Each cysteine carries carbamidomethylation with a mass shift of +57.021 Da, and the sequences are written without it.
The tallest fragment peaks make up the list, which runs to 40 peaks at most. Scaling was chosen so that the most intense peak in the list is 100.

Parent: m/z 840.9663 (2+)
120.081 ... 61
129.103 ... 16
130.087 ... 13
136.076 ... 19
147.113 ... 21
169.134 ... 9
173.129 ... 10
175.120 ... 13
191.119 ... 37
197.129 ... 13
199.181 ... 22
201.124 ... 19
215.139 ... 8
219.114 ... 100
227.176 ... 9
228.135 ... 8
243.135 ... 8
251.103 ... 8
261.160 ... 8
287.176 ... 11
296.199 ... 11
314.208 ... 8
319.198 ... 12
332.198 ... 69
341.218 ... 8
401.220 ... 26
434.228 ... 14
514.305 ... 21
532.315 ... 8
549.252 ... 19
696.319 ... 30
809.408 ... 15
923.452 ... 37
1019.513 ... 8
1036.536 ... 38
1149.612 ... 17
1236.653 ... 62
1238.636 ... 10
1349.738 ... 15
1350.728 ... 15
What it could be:
* AFLISLLNLFDDTAK (very strong)
Mods: none; Chemical formula: C79H125N17O23; Precursor mass error: +2.7 ppm; Share of listed intensity explained: 83%; Bond coverage: 12 of 14; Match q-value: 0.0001; Taxon: Homo sapiens; Residues whose order the peaks leave open: A1-F2, T13-A14
Peak annotations:
120.081: immonium F
129.103: y1-H2O
130.087: y1-NH3
147.113: y1
191.119: a2
199.181: internal LI-CO
201.124: y2-NH3
219.114: b2
227.176: internal LI
228.135: internal LN
261.160: internal FL
296.199: internal LIS-H2O
314.208: internal LIS
319.198: y3
332.198: b3
341.218: internal LLN
434.228: y4
514.305: b5-H2O
532.315: b5
549.252: y5
696.319: y6
809.408: y7
923.452: y8
1019.513: y9-NH3
1036.536: y9
1149.612: y10
1236.653: y11
1349.738: y12

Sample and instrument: Sample: Homo sapiens. Recorded for this sample: time: 7 h; method: label-free. Cleaved with trypsin. The experiment used HCD for fragmentation.